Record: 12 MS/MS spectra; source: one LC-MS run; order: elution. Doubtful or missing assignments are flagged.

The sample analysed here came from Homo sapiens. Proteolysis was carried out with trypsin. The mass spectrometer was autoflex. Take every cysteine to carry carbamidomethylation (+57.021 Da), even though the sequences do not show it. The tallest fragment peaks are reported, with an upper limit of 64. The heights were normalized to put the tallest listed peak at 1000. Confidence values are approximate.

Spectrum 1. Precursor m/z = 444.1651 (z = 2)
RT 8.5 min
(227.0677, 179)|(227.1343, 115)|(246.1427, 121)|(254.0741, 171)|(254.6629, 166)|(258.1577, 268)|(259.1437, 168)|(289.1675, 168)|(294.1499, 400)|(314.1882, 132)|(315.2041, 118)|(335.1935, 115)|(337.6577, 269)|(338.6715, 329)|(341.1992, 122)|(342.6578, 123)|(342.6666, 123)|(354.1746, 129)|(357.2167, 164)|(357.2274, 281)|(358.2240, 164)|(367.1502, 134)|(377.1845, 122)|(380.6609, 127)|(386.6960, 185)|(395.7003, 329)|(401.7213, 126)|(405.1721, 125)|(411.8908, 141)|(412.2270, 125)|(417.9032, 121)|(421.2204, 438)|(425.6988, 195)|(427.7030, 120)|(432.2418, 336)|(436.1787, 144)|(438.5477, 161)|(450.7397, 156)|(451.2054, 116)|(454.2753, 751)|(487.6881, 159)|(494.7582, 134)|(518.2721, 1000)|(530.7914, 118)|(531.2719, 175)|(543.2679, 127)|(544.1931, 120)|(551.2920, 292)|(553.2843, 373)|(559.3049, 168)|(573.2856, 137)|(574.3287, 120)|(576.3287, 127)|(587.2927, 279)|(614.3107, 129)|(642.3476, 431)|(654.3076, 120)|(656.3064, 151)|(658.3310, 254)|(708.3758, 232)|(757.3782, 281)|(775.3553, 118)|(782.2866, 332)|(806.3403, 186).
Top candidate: DSS[Phospho]PVM[Oxidation]R [0.90]
Residues whose order the peaks leave open: D1-S3, V5-R7
Peak labels: y4 = 518.2721 | y4-CH4SO = 454.2753 | y3 = 421.2204 | y5-H3PO4++ = 294.1499 | y3-CH4SO = 357.2274 | y5-H3PO4 = 587.2927 | y2-CH4SO = 258.1577

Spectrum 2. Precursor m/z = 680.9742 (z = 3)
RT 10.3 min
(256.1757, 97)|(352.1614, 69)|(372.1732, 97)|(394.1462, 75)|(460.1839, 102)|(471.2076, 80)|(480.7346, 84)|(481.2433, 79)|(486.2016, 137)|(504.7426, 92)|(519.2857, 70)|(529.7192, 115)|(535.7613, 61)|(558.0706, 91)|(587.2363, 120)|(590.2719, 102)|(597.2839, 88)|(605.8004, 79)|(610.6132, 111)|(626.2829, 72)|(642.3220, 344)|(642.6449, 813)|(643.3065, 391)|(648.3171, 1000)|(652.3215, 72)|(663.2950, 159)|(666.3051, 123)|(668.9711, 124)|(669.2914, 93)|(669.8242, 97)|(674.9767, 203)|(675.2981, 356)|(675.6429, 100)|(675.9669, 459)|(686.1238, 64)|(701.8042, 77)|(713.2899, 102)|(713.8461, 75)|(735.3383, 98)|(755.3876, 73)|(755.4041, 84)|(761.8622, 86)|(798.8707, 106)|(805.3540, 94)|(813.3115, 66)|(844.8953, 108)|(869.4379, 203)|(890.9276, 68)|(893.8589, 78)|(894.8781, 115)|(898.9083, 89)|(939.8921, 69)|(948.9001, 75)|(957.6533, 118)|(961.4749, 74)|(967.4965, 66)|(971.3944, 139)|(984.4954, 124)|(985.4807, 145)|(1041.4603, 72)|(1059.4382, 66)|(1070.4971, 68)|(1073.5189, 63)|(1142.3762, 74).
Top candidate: VRPSSDLNNSTGQS[Phospho]PHHK [0.85]; or VRPSSDLNNST[Phospho]GQSPHHK [0.05]
Positional isomers that this scan does not fully resolve.
Residues whose order the peaks leave open: V1-R2, P3-D6, T11-K18
Peak labels, assuming the first: p-H3PO4+++ = 648.3171 | p-NH3+++ = 675.2981 | b6 = 642.3220 | p-H2O+++ = 674.9767 | b8 = 869.4379 | y8 = 971.3944 | y8++ = 486.2016 | y9++ = 529.7192 | b2 = 256.1757 | int. PHH = 372.1732 | b13-H2O++ = 669.8242 | b17-H3PO4++ = 898.9083 | b15-H3PO4++ = 761.8622 | y9-H3PO4++ = 480.7346 | b7 = 755.4041 | b12-H2O++ = 605.8004 | b10 = 1070.4971 | b10++ = 535.7613

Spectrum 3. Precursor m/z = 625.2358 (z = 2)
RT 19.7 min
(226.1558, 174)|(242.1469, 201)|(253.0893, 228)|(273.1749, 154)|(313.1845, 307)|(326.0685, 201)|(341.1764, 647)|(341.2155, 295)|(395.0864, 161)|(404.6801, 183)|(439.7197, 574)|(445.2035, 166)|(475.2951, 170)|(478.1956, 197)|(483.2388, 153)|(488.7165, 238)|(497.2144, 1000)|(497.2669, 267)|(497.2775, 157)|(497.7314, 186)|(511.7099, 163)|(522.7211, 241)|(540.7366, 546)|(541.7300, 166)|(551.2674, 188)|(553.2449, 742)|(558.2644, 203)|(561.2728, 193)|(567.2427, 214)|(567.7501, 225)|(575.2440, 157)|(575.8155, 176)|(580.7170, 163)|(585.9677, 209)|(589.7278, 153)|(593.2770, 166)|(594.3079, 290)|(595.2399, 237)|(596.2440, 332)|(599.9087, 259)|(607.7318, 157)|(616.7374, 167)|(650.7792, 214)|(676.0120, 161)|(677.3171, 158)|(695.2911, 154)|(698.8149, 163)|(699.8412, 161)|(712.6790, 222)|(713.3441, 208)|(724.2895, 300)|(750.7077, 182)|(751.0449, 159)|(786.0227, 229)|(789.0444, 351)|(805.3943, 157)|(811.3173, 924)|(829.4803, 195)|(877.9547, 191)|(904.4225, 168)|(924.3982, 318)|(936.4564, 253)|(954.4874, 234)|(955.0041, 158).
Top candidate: ASS[Phospho]LSESS[Phospho]PPK [0.70]; or ASS[Phospho]LSES[Phospho]SPPK [0.15]; or AS[Phospho]SLSESS[Phospho]PPK [0.10]
Positional isomers that this scan does not fully resolve.
Peak labels, assuming the first: y9-H3PO4++ = 497.2144 | y7 = 811.3173 | b4-H3PO4 = 341.1764 | y10-H3PO4++ = 540.7366 | y8 = 924.3982 | y6 = 724.2895 | y3 = 341.2155 | y5-H3PO4 = 497.2669 | y5 = 595.2399 | y7-H3PO4 = 713.3441 | b3 = 326.0685 | p-NH3++ = 616.7374 | y10-H2O++ = 580.7170 | y10++ = 589.7278

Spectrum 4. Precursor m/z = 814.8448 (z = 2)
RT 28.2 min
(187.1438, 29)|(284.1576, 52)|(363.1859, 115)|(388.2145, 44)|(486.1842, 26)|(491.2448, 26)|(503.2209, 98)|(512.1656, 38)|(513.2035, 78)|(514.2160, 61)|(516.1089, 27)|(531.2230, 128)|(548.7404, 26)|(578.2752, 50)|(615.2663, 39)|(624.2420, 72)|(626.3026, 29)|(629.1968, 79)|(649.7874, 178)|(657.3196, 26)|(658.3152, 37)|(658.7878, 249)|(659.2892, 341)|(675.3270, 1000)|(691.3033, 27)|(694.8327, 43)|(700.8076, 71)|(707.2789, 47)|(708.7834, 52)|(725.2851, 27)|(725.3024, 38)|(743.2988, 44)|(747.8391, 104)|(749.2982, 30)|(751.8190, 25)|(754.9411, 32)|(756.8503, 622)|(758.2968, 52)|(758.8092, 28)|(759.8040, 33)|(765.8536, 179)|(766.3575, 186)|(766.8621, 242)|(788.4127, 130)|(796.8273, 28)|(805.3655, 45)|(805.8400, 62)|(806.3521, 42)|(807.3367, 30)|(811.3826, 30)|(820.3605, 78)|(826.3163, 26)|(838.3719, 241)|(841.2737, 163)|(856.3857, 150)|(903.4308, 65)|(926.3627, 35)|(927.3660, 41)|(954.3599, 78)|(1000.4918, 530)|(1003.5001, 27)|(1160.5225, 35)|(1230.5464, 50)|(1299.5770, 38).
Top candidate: LTSS[Phospho]CPDLPSQTDK [0.55]; or LTS[Phospho]SCPDLPSQTDK [0.40]
Positional isomers that this scan does not fully resolve.
Peak labels, assuming the first: y6 = 675.3270 | y9 = 1000.4918 | y12-H3PO4++ iso1 = 659.2892 | y12-H3PO4++ = 658.7878 | p-H3PO4++ iso2 = 766.8621 | p-H3PO4++ iso1 = 766.3575 | p-H3PO4++ = 765.8536 | b7 = 841.2737 | b8-H3PO4 = 856.3857 | y7 = 788.4127 | b5-H3PO4 = 531.2230 | y3 = 363.1859 | b5 = 629.1968 | b8 = 954.3599 | y8 = 903.4308 | p-H2O++ = 805.8400 | y13++ = 758.2968 | b3-H2O = 284.1576 | y5 = 578.2752 | b7-H3PO4 = 743.2988 | a8 iso1 = 927.3660 | y11-H3PO4++ = 615.2663 | y10 = 1160.5225 | a8 = 926.3627 | y13-H2O++ = 749.2982 | a2 = 187.1438 | y6-H2O = 657.3196 | y4 = 491.2448

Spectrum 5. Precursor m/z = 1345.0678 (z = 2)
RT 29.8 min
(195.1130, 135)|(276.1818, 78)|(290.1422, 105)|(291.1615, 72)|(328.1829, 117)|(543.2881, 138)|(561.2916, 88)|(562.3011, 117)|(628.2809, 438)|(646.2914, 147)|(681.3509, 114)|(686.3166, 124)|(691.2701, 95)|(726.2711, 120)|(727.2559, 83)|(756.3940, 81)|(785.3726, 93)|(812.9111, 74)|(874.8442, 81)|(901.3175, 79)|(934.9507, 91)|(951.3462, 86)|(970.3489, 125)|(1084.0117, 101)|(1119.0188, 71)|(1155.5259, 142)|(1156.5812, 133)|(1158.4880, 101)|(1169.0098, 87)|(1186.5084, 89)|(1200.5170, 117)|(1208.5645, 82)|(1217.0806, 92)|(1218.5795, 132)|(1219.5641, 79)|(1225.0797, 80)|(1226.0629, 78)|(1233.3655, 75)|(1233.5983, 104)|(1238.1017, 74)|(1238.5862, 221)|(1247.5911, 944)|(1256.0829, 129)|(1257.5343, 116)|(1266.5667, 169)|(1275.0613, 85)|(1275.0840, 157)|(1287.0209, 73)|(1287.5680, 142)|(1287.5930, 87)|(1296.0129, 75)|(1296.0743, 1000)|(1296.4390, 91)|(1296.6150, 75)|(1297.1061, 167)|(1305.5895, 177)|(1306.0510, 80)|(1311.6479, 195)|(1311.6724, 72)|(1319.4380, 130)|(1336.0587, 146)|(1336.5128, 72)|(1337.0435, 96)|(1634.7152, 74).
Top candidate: TRS[Phospho]WDSSSPVDRPEPEAAS[Phospho]PTTR [0.10]; or T[Phospho]RSWDSSSPVDRPEPEAAS[Phospho]PTTR [0.10]; or TRS[Phospho]WDSSSPVDRPEPEAASPT[Phospho]TR [0.05]; or T[Phospho]RSWDSSSPVDRPEPEAASPT[Phospho]TR [0.05]; or another sequence or form [0.70]
Positional isomers that this scan does not fully resolve.
Peak labels, assuming the first: p-H3PO4++ = 1296.0743 | b5-H3PO4 = 628.2809 | p-H2O++ = 1336.0587 | y5-H3PO4 = 543.2881 | b8-NH3 = 970.3489 | b5 = 726.2711 | b11-H3PO4 = 1200.5170 | y20-H3PO4++ = 1084.0117 | b21-H3PO4++ = 1158.4880

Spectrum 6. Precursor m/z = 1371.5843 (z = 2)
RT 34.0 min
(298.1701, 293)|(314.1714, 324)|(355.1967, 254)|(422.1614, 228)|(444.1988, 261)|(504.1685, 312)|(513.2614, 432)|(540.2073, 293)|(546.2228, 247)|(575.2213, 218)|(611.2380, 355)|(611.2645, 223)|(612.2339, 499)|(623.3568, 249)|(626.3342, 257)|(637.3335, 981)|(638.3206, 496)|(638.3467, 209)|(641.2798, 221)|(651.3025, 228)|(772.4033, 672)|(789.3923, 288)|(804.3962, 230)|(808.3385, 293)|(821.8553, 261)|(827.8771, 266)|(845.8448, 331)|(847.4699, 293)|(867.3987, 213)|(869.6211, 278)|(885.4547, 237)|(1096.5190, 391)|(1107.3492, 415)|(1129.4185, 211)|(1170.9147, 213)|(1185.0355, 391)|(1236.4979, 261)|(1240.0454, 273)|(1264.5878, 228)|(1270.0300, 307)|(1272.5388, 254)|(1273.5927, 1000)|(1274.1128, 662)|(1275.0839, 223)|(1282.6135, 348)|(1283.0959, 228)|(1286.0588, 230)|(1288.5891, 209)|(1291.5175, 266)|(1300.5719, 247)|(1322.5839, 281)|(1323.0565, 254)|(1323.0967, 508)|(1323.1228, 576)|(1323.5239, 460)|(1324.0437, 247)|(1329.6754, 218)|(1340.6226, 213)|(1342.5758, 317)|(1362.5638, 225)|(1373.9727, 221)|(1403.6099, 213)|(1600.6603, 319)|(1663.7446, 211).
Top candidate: HIKEEPLS[Phospho]EEEPCTSTAIAS[Phospho]PEK [0.50]; or HIKEEPLSEEEPCT[Phospho]STAIAS[Phospho]PEK [0.15]; or HIKEEPLSEEEPCTS[Phospho]TAIAS[Phospho]PEK [0.10]; or HIKEEPLSEEEPCTST[Phospho]AIAS[Phospho]PEK [0.10]
Positional isomers that this scan does not fully resolve.
Peak labels, assuming the first: b5 = 637.3335 | p-H3PO4++ iso1 = 1323.0967 | y5-H3PO4 = 513.2614 | b21-H3PO4++ = 1185.0355 | y5 = 611.2380 | y4 = 540.2073 | b7 = 847.4699 | p-H3PO4++ = 1322.5839 | y3-H2O = 355.1967 | b10 = 1272.5388 | y9-H3PO4 = 885.4547 | p-H2O++ = 1362.5638

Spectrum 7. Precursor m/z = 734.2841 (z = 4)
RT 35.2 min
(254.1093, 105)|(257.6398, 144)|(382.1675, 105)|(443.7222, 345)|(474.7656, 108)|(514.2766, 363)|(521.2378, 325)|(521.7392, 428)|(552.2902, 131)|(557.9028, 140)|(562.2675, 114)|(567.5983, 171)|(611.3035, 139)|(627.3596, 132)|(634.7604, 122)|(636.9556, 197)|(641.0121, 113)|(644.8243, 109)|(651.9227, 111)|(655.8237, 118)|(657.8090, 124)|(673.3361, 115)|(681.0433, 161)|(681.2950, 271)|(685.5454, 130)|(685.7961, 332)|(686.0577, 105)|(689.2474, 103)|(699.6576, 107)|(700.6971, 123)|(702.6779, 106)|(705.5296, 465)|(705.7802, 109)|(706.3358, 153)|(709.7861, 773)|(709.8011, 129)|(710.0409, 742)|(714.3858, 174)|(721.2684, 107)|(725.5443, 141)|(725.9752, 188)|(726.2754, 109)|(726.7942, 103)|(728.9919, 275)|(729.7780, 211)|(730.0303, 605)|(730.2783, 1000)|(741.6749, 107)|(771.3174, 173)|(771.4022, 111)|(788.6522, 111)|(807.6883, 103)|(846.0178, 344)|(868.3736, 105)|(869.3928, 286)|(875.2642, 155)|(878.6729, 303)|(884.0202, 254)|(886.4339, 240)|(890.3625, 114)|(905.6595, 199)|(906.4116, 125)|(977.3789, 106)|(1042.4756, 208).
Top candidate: WDS[Phospho]YENFNQHHEDS[Phospho]VDGSLTHTR [0.60]; or WDSY[Phospho]ENFNQHHEDS[Phospho]VDGSLTHTR [0.20]; or WDS[Phospho]Y[Phospho]ENFNQHHEDSVDGSLTHTR [0.10]
Positional isomers that this scan does not fully resolve.
Peak labels, assuming the first: p-NH3++++ iso1 = 730.2783 | p-H3PO4++++ = 709.7861 | p-H3PO4++++ iso1 = 710.0409 | p-NH3++++ = 730.0303 | y4 = 514.2766 | y8++ = 443.7222 | y8 = 886.4339 | p-H2O++++ = 729.7780 | y6 = 714.3858 | b6 = 875.2642 | y4++ = 257.6398 | y5 = 627.3596 | y7 = 771.4022

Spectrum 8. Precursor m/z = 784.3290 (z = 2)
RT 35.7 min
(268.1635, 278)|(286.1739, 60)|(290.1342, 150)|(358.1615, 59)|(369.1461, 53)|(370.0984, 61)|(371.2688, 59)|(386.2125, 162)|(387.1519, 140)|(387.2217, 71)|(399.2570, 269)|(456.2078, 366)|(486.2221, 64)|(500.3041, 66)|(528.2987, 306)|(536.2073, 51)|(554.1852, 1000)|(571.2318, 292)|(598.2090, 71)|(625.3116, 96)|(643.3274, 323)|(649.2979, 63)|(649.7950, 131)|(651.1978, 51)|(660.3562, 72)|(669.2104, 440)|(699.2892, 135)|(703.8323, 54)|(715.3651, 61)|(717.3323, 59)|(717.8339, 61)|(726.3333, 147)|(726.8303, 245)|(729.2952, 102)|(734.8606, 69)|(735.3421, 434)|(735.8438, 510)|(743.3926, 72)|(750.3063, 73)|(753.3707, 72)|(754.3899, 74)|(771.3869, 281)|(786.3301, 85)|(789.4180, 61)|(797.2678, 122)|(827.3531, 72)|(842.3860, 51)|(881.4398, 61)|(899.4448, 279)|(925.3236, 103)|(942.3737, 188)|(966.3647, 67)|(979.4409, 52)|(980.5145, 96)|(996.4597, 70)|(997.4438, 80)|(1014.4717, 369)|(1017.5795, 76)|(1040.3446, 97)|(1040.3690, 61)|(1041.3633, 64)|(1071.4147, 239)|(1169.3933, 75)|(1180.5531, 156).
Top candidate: ATLLEDQQDPS[Phospho]PSS [0.55]; or ATLLEDQQDPSPSS[Phospho] [0.40]
Positional isomers that this scan does not fully resolve.
Peak labels, assuming the first: y5 = 554.1852 | p-H3PO4++ iso1 = 735.8438 | y6 = 669.2104 | p-H3PO4++ = 735.3421 | b9 = 1014.4717 | y5-H3PO4 = 456.2078 | b6 = 643.3274 | b5 = 528.2987 | y6-H3PO4 = 571.2318 | b7 = 771.3869 | b8 = 899.4448 | b3-H2O = 268.1635 | b4 = 399.2570 | y10-H3PO4 = 1071.4147 | y9-H3PO4 = 942.3737 | b11-H3PO4 = 1180.5531 | y3 = 290.1342 | y7-H3PO4 = 699.2892 | y7 = 797.2678 | y8 = 925.3236 | b6-H2O = 625.3116 | b9-NH3 = 997.4438 | y10 = 1169.3933 | a7 = 743.3926 | b7-H2O = 753.3707 | y8-H3PO4 = 827.3531 | b9-H2O = 996.4597 | a5 = 500.3041 | b8-H2O = 881.4398 | b3 = 286.1739 | int. LED = 358.1615 | y6-H2O = 651.1978

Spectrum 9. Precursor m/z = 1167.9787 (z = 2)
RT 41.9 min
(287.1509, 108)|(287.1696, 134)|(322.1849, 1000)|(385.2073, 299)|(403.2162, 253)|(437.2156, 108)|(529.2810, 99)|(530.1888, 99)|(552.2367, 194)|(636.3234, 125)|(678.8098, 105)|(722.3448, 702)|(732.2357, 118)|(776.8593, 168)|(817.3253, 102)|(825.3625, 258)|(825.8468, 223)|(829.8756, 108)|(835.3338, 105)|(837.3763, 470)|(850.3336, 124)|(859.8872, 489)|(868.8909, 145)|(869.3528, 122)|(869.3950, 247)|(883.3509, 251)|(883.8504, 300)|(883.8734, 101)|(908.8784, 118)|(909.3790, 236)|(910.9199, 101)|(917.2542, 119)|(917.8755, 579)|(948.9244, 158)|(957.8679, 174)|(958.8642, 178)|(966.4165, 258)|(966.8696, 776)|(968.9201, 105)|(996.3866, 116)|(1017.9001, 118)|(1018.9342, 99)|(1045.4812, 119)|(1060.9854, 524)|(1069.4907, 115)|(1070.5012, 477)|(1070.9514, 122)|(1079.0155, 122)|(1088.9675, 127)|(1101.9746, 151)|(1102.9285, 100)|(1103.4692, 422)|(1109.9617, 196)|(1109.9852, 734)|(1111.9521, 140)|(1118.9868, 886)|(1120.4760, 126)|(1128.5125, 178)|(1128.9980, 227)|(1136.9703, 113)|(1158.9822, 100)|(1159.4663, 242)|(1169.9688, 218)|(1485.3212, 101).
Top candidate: LSTTPSPTS[Phospho]S[Phospho]LHEDGVEDFR [0.45]; or LSTTPSPT[Phospho]S[Phospho]SLHEDGVEDFR [0.20]; or LSTTPSPT[Phospho]SS[Phospho]LHEDGVEDFR [0.15]; or LSTTPS[Phospho]PTSS[Phospho]LHEDGVEDFR [0.05]
Positional isomers that this scan does not fully resolve.
Peak labels, assuming the first: y2 = 322.1849 | p-H3PO4++ = 1118.9868 | y16++ = 966.8696 | y6 = 722.3448 | y16-H3PO4++ = 917.8755 | y7 = 837.3763 | y9 = 1103.4692 | b4-H2O = 385.2073 | y8 = 966.4165 | b4 = 403.2162 | p-NH3++ = 1159.4663 | y14-H3PO4++ = 825.8468 | y16-H2O++ = 957.8679 | y15-H3PO4++ = 869.3528 | y3 = 437.2156 | y19-NH3++ = 1102.9285 | p-H2O++ = 1158.9822 | y18-H3PO4++ = 1018.9342

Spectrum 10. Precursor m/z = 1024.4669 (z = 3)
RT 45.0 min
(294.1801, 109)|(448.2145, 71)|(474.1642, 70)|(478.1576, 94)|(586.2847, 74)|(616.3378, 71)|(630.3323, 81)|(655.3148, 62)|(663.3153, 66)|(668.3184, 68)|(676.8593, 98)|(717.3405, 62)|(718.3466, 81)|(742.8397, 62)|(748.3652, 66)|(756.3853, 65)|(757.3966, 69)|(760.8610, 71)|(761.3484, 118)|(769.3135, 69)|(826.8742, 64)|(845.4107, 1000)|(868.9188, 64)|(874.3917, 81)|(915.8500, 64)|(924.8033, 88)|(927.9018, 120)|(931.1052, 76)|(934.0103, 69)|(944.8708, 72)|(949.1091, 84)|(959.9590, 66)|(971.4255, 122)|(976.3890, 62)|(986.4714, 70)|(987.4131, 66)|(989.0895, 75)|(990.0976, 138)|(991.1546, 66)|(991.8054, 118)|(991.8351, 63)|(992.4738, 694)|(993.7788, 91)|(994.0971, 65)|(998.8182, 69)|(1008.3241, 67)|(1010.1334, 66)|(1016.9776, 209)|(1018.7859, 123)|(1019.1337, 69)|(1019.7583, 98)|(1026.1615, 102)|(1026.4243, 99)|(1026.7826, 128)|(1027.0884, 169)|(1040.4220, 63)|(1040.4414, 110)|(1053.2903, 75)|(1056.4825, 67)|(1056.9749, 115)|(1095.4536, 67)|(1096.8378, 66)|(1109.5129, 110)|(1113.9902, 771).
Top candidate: GHQVHKS[Phospho]WPLSISDSDSGLDPGPGAGDFK [0.85]; or another sequence or form [0.15]
Residues whose order the peaks leave open: G1-S7, P9-D14, S15-D16, G18-L19, G22-D27, F28-K29
Peak labels: y9 = 845.4107 | b20++ = 1113.9902 | p-NH3+++ = 1018.7859 | b17++ = 971.4255 | b16++ = 927.9018 | p-H3PO4+++ = 991.8054 | b19++ iso1 = 1056.9749 | y22++ = 1109.5129 | b8 = 1040.4414 | y2 = 294.1801 | b12-H3PO4++ = 676.8593 | y4-H2O = 448.2145 | b19++ = 1056.4825 | y8 = 748.3652 | b7-H3PO4 = 756.3853 | b14++ = 826.8742 | b12-NH3++ = 717.3405

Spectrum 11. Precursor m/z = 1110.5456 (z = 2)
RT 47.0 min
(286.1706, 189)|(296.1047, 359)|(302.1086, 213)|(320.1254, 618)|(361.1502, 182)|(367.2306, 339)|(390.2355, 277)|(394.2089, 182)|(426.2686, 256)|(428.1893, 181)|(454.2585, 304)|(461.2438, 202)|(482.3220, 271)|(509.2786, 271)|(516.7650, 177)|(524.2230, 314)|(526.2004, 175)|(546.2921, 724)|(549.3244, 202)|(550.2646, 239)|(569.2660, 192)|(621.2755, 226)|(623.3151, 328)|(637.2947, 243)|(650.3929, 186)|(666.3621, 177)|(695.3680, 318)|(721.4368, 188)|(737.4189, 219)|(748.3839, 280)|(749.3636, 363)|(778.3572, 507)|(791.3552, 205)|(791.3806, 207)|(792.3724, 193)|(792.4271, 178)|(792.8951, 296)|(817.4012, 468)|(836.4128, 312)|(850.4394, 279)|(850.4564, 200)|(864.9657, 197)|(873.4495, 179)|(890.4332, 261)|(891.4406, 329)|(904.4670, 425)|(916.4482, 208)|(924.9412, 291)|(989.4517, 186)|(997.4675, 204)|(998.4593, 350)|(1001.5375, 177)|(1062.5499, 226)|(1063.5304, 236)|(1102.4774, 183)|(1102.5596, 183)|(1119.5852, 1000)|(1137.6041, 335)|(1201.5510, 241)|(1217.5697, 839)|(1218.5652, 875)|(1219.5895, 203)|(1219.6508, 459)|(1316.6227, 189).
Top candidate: IIYCSPGLVPTANLNHS[Phospho]VGK [0.99]
Residues whose order the peaks leave open: P6-G7, P10-K20
Peak labels: y11-H3PO4 = 1119.5852 | y11 iso1 = 1218.5652 | y11 = 1217.5697 | b8 = 904.4670 | int. PGLV = 367.2306 | y6-H3PO4 = 623.3151 | b3 = 390.2355 | y5-H3PO4 = 509.2786 | b5 = 637.2947 | b4 = 550.2646 | b7 = 791.3806 | y18++ = 997.4675 | y8-H3PO4 = 850.4564 | y3-NH3 = 286.1706 | y12 = 1316.6227 | y13-H3PO4++ = 666.3621

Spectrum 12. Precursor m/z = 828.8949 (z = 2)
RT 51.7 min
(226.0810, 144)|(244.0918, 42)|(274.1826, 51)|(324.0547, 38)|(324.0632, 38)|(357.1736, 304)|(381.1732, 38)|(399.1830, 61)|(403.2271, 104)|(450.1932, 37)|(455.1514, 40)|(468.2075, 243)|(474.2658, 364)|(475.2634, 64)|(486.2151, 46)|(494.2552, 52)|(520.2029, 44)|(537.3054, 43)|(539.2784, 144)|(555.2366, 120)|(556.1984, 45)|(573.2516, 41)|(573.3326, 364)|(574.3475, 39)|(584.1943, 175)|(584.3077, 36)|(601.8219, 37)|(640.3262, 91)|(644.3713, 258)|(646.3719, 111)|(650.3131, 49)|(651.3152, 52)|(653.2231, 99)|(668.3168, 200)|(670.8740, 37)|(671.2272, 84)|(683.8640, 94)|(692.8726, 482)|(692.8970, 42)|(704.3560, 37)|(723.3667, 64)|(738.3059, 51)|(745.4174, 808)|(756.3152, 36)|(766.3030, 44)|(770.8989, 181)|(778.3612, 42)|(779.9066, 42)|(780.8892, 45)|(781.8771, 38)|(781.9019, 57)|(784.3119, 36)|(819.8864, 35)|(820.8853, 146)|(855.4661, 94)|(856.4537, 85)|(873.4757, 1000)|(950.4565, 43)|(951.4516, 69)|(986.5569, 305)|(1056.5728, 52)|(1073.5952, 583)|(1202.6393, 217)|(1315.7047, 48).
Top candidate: SSS[Phospho]LESLQTAVAEVR [0.85]; or SS[Phospho]SLESLQTAVAEVR [0.10]; or S[Phospho]SSLESLQTAVAEVR [0.05]
Positional isomers that this scan does not fully resolve.
Residues whose order the peaks leave open: S1-S3, V14-R15
Peak labels, assuming the first: y8 = 873.4757 | y7 = 745.4174 | y10 = 1073.5952 | y13-H3PO4++ = 692.8726 | y5 = 573.3326 | y4 = 474.2658 | y9 = 986.5569 | b4-H3PO4 = 357.1736 | y6 = 644.3713 | y11 = 1202.6393 | b5 = 584.1943 | y3 = 403.2271 | b6-H2O = 653.2231 | y8-H2O = 855.4661 | y8-NH3 = 856.4537 | b6 = 671.2272 | y10-NH3 = 1056.5728 | y2 = 274.1826 | y12 = 1315.7047 | b5-H3PO4 = 486.2151 | a5 = 556.1984 | b7-H2O = 766.3030 | y10++ = 537.3054 | p-H3PO4++ = 779.9066 | b3-H3PO4 = 244.0918 | b6-H3PO4 = 573.2516 | b4 = 455.1514 | b3-H2O = 324.0632 | y11++ = 601.8219 | a7 = 756.3152 | b7 = 784.3119 | p-H2O++ = 819.8864